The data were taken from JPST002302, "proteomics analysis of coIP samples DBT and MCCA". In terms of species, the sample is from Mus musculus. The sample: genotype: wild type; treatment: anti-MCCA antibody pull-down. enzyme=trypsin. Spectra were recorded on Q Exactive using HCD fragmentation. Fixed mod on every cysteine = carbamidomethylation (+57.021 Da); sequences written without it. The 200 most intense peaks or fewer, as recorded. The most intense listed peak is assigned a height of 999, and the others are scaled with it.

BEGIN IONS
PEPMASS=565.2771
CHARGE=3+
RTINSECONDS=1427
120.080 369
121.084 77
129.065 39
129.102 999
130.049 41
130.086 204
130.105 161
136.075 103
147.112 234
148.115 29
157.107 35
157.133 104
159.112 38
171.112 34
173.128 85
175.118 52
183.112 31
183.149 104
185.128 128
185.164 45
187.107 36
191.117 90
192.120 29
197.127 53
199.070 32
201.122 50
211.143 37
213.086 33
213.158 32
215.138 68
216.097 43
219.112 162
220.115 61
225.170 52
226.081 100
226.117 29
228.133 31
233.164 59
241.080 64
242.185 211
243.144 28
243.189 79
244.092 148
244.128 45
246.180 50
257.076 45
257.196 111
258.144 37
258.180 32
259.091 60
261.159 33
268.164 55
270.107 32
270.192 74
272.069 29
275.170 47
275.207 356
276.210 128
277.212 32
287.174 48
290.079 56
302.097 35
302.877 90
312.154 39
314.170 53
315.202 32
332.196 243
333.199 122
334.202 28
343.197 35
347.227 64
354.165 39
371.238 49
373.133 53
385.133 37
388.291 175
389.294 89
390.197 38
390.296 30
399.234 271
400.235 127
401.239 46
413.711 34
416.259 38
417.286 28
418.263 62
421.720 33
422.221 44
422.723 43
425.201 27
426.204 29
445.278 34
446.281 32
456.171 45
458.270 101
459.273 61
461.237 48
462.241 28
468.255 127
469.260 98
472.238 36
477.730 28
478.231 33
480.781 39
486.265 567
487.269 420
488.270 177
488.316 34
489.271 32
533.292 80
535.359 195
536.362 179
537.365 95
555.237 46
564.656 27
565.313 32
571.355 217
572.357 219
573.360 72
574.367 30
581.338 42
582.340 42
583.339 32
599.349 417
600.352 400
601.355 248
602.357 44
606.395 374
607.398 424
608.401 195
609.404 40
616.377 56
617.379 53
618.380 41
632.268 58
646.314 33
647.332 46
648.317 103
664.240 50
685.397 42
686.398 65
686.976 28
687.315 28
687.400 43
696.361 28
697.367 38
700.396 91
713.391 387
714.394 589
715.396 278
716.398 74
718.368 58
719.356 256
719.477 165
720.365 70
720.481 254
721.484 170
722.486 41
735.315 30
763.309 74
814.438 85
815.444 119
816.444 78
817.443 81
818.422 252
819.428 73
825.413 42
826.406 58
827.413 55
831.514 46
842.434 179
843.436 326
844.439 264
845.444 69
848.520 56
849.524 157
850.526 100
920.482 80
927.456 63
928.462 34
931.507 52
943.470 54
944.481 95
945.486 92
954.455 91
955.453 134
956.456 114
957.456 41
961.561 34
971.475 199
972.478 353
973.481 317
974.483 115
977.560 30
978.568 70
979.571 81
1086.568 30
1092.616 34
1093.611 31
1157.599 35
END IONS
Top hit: VSGVECMIVAN(deam)DATVK (90%)
PTMs: deamidation on N11; Calculated monoisotopic mass: 1692.8063 Da; Error: +1.9 ppm; Intensity explained: 15%; Cleavages seen: 14 of 15; Protein: Methylcrotonoyl-CoA carboxylase beta chain, mitochondrial (Mccc2, Q3ULD5); Position in protein: 126-141; Species: Mus musculus; Precursor neutral mass: 1692.809 Da
Assignments:
* 129.10 = y1-H2O
* 130.09 = y1-NH3
* 130.11 = y1-H2O isotope
* 147.11 = y1
* 148.12 = y1 isotope
* 159.11 = a2
* 187.11 = b2
* 201.12 = y4-NH3++
* 226.12 = b3-H2O
* 244.13 = b3
* 246.18 = y2
* 258.14 = y5-H2O++
* 315.20 = a4
* 343.20 = b4
* 347.23 = y3
* 418.26 = y4
* 472.24 = b5
* 533.29 = y5
* 632.27 = b6
* 648.32 = y6
* 719.36 = y7
* 720.37 = y7 isotope
* 735.32 = a7
* 763.31 = b7
* 818.42 = y8
* 819.43 = y8 isotope
* 931.51 = y9